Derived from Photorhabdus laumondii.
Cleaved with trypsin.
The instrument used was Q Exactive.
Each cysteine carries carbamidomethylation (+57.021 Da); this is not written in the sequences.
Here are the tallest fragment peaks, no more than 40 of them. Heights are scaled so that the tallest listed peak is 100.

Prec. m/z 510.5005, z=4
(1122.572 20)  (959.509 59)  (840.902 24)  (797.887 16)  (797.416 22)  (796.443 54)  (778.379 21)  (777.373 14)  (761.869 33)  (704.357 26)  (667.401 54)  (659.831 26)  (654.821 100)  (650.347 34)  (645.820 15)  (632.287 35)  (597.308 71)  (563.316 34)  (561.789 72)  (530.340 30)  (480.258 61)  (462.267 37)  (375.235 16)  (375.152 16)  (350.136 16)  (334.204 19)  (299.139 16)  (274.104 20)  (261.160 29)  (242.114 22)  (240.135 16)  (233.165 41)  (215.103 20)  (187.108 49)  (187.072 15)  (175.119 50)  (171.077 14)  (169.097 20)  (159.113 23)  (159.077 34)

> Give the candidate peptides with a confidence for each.
VSATSADVDAYYEHNLKR (99%)

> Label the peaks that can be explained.
159.077 (internal SA), 159.113 (a2), 169.097 (b2-H2O), 175.119 (y1), 187.072 (internal AD), 187.108 (b2), 215.103 (internal DV), 240.135 (b3-H2O), 274.104 (internal SAD), 334.204 (y5^2), 350.136 (internal DAY), 375.152 (internal TSAD), 480.258 (y7^2), 530.340 (y4), 561.789 (y8^2), 597.308 (y9^2), 632.287 (b7), 645.820 (y10-H2O^2), 654.821 (y10^2), 667.401 (y5), 704.357 (y11^2), 761.869 (y12^2), 796.443 (y6), 840.902 (y14^2), 959.509 (y7), 1122.572 (y8)
Probable second peptide in the scan: IFILHADHEQNASTSTVR (4+, m/z 510.51): 261.160 (b2), 375.235 (y3), 462.267 (y4), 563.316 (y5), 650.347 (y6)